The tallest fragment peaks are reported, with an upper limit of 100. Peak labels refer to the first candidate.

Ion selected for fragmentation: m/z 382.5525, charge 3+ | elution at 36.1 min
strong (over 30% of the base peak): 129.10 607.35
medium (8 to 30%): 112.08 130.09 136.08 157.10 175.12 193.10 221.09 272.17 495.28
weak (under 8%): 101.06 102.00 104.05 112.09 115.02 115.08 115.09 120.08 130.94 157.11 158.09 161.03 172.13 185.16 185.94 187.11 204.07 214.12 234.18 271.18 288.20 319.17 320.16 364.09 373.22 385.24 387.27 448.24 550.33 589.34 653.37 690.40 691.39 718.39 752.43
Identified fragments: immonium R-NH3 at 112.09, a2 at 129.10, immonium Y at 136.08, b2 at 157.10, y1-H2O at 157.11, y1-NH3 at 158.09, y1 at 175.12, GY-CO internal at 193.10, b3 at 214.12, GY internal at 221.09, y2 at 272.17, VGY internal at 320.16, b7^2 at 373.22, y6^2 at 385.24, y8^2 at 495.28, y5-NH3 at 653.37, y6-NH3 at 752.43
Putative peptide: GVGYVLREPR
How sure: very high, 99%
Molecular formula: C51H84N16O14
Calculated monoisotopic mass: 1144.6353 Da
Mass error: +0.3 ppm
Intensity explained: 63%
Cleavages seen: 6 of 9
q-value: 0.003

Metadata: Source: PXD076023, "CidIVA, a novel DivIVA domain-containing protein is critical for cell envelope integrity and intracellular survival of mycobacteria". Sample details: organism: Mycobacterium smegmatis; material: cell lysate immunoprecipitate; treatment: anti-FLAG pull-down; time: 12 h growth. The digestion used trypsin. Acquisition: HCD on orbitrap.